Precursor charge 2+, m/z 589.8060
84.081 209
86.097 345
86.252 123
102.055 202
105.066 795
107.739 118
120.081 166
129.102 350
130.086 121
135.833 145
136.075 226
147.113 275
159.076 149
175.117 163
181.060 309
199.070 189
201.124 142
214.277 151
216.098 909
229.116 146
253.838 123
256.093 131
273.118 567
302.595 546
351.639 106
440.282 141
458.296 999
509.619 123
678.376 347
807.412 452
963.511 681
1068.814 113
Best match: SQGVEGYPTLK
Confidence in the match: confident
Could also be: none found
PTMs: none; Elemental formula: C52H83N13O18; Bond coverage: 6 of 10; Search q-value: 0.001; Species: Aspergillus brasiliensis; Residues whose order the peaks leave open: S1-Q2, G6-Y7, P8-L10
Peak identities:
mz,ion
84.081,imm K-NH3
86.097,imm L/I
102.055,imm E
129.102,y1-H2O
130.086,y1-NH3
136.075,imm Y
147.113,y1
199.070,b2-NH3
201.124,int. VE-CO
216.098,b2
229.116,int. VE
256.093,b3-NH3
273.118,b3
440.282,y4-H2O
458.296,y4
678.376,y6
807.412,y7
963.511,y9

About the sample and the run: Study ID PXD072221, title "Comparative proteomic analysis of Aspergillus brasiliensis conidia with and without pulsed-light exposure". organism=Aspergillus brasiliensis CBS 101740. The sample: strain: CBS 101740; material: conidia; treatment: untreated control; dose: 0 J/cm2. Proteolytic enzyme: trypsin. Acquisition was done on Q Exactive HF.